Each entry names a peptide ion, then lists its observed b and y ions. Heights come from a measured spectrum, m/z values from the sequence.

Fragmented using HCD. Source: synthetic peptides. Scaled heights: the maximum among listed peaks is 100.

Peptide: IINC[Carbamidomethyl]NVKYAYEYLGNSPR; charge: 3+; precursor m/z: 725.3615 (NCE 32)
mz[175.119]=6 y1
mz[227.175]=18 b2
mz[272.172]=7 y2
mz[322.180]=2 y6^2
mz[341.218]=6 b3
mz[359.204]=10 y3
mz[473.247]=13 y4
mz[503.263]=1 b8^2
mz[530.268]=100 y5
mz[538.781]=3 b9^2
mz[615.292]=3 b5
mz[620.313]=1 b10^2
mz[643.352]=44 y6
mz[684.834]=3 b11^2
mz[714.360]=11 b6
mz[730.862]=7 y12^2
mz[806.416]=36 y7
mz[837.418]=1 y14^2
mz[842.455]=2 b7
mz[917.433]=9 y15^2
mz[935.458]=21 y8
mz[974.455]=28 y16^2
mz[1005.519]=3 b8
mz[1030.997]=6 y17^2
mz[1076.556]=9 b9
mz[1098.521]=12 y9
mz[1169.559]=10 y10
mz[1239.619]=3 b10
mz[1332.622]=13 y11
mz[1368.662]=4 b11
mz[1460.717]=5 y12

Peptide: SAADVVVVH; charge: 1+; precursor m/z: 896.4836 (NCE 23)
mz[156.077]=12 y1
mz[255.145]=22 y2
mz[354.214]=31 y3
mz[444.209]=14 b5
mz[453.282]=12 y4
mz[543.277]=40 b6
mz[552.350]=10 y5
mz[642.346]=100 b7
mz[741.414]=65 b8

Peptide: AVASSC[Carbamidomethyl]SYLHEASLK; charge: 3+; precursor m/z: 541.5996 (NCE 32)
mz[147.113]=25 y1
mz[171.113]=81 b2
mz[242.150]=10 b3
mz[260.197]=9 y2
mz[329.182]=1 b4
mz[342.687]=2 y6^2
mz[347.229]=12 y3
mz[399.229]=1 y7^2
mz[418.266]=16 y4
mz[480.761]=3 y8^2
mz[524.277]=9 y9^2
mz[547.309]=18 y5
mz[604.292]=29 y10^2
mz[647.808]=53 y11^2
mz[684.367]=44 y6
mz[691.324]=55 y12^2
mz[726.843]=100 y13^2
mz[776.377]=2 y14^2
mz[797.452]=23 y7
mz[960.515]=17 y8
mz[1047.547]=26 y9
mz[1207.578]=8 y10
mz[1294.610]=5 y11

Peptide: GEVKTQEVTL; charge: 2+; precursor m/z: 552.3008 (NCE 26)
mz[132.102]=18 y1
mz[187.071]=14 b2
mz[233.150]=100 y2
mz[286.140]=4 b3
mz[332.218]=3 y3
mz[386.695]=10 b7^2
mz[414.235]=3 b4
mz[436.230]=7 b8^2
mz[461.261]=1 y4
mz[486.753]=51 b9^2
mz[515.282]=3 b5
mz[643.341]=7 b6
mz[772.384]=41 b7
mz[818.462]=6 y7
mz[871.452]=50 b8
mz[917.530]=5 y8
mz[972.500]=11 b9

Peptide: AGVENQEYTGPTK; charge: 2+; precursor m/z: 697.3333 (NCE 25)
mz[129.066]=3 b2
mz[147.113]=9 y1
mz[228.134]=40 b3
mz[248.160]=4 y2
mz[345.213]=22 y3
mz[357.177]=30 b4
mz[402.235]=59 y4
mz[462.227]=3 y8^2
mz[471.220]=20 b5
mz[503.282]=51 y5
mz[519.249]=8 y9^2
mz[583.770]=28 y10^2
mz[599.278]=13 b6
mz[633.304]=30 y11^2
mz[661.815]=13 y12^2
mz[666.346]=58 y6
mz[728.321]=10 b7
mz[795.388]=81 y7
mz[891.384]=8 b8
mz[923.447]=49 y8
mz[992.432]=8 b9
mz[1037.490]=100 y9
mz[1049.453]=4 b10
mz[1166.532]=74 y10
mz[1247.554]=5 b12
mz[1265.601]=2 y11

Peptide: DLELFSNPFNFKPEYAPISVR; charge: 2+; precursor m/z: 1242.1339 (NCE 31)
mz[175.119]=13 y1
mz[229.118]=15 b2
mz[358.161]=41 b3
mz[471.245]=22 b4
mz[474.303]=3 y4
mz[571.356]=27 y5
mz[618.313]=7 b5
mz[642.393]=12 y6
mz[805.457]=10 y7
mz[832.943]=17 y14^2
mz[889.965]=8 y15^2
mz[933.481]=5 y16^2
mz[934.499]=6 y8
mz[1007.015]=7 y17^2
mz[1031.552]=100 y9
mz[1063.557]=5 y18^2
mz[1128.078]=4 y19^2
mz[1159.647]=18 y10
mz[1184.620]=4 y20^2
mz[1306.715]=14 y11
mz[1324.621]=5 b11
mz[1420.758]=8 y12
mz[1567.827]=4 y13
mz[1664.880]=23 y14
mz[1865.954]=7 y16

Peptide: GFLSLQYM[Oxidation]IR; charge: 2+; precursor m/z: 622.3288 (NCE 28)
mz[175.119]=13 y1
mz[205.097]=82 b2
mz[288.203]=11 y2
mz[318.181]=39 b3
mz[363.684]=5 y5^2
mz[405.213]=27 b4
mz[420.226]=16 y6^2
mz[435.238]=18 y3
mz[463.742]=5 y7^2
mz[518.297]=6 b5
mz[520.284]=22 y8^2
mz[593.818]=1 y9^2
mz[598.302]=68 y4
mz[646.356]=2 b6
mz[726.360]=87 y5
mz[839.444]=45 y6
mz[926.476]=100 y7
mz[1039.560]=19 y8

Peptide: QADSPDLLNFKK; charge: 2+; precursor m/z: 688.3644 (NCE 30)
mz[147.113]=28 y1
mz[200.103]=28 b2
mz[275.208]=17 y2
mz[315.130]=14 b3
mz[402.162]=9 b4
mz[422.276]=14 y3
mz[439.261]=3 y7^2
mz[487.787]=58 y8^2
mz[531.303]=31 y9^2
mz[536.319]=27 y4
mz[588.817]=8 y10^2
mz[615.312]=7 b11^2
mz[624.335]=6 y11^2
mz[649.403]=26 y5
mz[762.487]=34 y6
mz[877.514]=17 y7
mz[974.567]=100 y8
mz[1061.599]=33 y9
mz[1101.521]=2 b10
mz[1176.626]=48 y10
mz[1247.663]=10 y11

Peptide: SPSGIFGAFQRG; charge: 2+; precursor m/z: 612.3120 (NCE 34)
mz[185.092]=26 b2
mz[232.140]=3 y2
mz[272.124]=7 b3
mz[329.146]=24 b4
mz[360.199]=4 y3
mz[391.701]=2 y7^2
mz[442.230]=11 b5
mz[507.267]=10 y4
mz[568.796]=9 y11^2
mz[578.305]=9 y5
mz[589.298]=2 b6
mz[635.326]=54 y6
mz[782.394]=100 y7
mz[895.478]=12 y8
mz[952.500]=29 y9
mz[1039.532]=39 y10

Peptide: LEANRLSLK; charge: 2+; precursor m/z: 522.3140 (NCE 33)
mz[147.113]=60 y1
mz[243.134]=31 b2
mz[260.197]=14 y2
mz[292.661]=2 b5^2
mz[314.171]=2 b3
mz[347.229]=8 y3
mz[392.719]=3 b7^2
mz[401.251]=20 y7^2
mz[460.313]=4 y4
mz[465.772]=26 y8^2
mz[584.315]=12 b5
mz[616.414]=3 y5
mz[697.399]=7 b6
mz[730.457]=15 y6
mz[784.431]=52 b7
mz[801.494]=100 y7
mz[897.515]=35 b8
mz[930.537]=51 y8

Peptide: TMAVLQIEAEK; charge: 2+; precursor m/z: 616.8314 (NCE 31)
mz[147.113]=7 y1
mz[233.095]=90 b2
mz[276.155]=4 y2
mz[304.133]=86 b3
mz[347.193]=18 y3
mz[403.201]=15 b4
mz[415.735]=4 y7^2
mz[476.235]=23 y4
mz[516.285]=3 b5
mz[589.319]=28 y5
mz[644.344]=2 b6
mz[717.378]=34 y6
mz[830.462]=88 y7
mz[929.530]=40 y8
mz[1000.567]=100 y9
mz[1131.608]=2 y10